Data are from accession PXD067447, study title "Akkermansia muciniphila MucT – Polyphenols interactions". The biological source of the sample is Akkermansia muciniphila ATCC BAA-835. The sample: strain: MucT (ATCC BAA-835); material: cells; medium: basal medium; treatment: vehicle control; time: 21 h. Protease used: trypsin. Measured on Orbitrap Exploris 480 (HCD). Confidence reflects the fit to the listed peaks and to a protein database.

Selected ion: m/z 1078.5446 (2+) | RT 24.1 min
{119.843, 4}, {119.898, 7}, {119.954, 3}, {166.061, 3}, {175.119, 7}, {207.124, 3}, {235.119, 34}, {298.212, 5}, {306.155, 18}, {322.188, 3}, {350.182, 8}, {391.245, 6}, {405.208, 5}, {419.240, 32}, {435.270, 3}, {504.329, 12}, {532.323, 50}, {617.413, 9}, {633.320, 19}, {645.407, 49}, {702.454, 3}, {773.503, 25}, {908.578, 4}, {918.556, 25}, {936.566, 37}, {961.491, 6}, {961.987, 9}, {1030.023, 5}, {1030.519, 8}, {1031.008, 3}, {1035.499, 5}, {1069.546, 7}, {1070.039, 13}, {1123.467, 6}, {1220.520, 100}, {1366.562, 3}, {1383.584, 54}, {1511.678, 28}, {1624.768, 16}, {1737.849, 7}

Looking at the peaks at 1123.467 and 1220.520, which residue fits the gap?
A difference of 97.053 is observed; it matches proline (P), residue mass 97.053.

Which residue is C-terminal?
Arginine, written R.

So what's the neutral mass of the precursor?
The value is 2155.075 Da, the product of (m/z − 1.00728) and 2.

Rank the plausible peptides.
PHALLLKYPGTNCDVETER
Estimated confidence: 99%
Competing matches: n/a

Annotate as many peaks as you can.
175.12 y1, 207.12 a2, 235.12 b2, 298.21 internal ALL, 306.16 b3, 322.19 internal HAL, 391.25 a4, 405.21 y3, 419.24 b4, 435.27 internal HALL, 504.33 a5, 532.32 b5, 617.41 a6, 633.32 y5, 645.41 b6, 773.50 b7, 918.56 b8-H2O, 936.57 b8, 961.49 y17++, 961.99 y17++ M+1, 1030.02 y18++, 1030.52 y18++ M+1, 1069.55 precursor-H2O++, 1070.04 precursor-NH3++, 1123.47 y10, 1220.52 y11, 1366.56 y12-NH3, 1383.58 y12, 1511.68 y13, 1624.77 y14, 1737.85 y15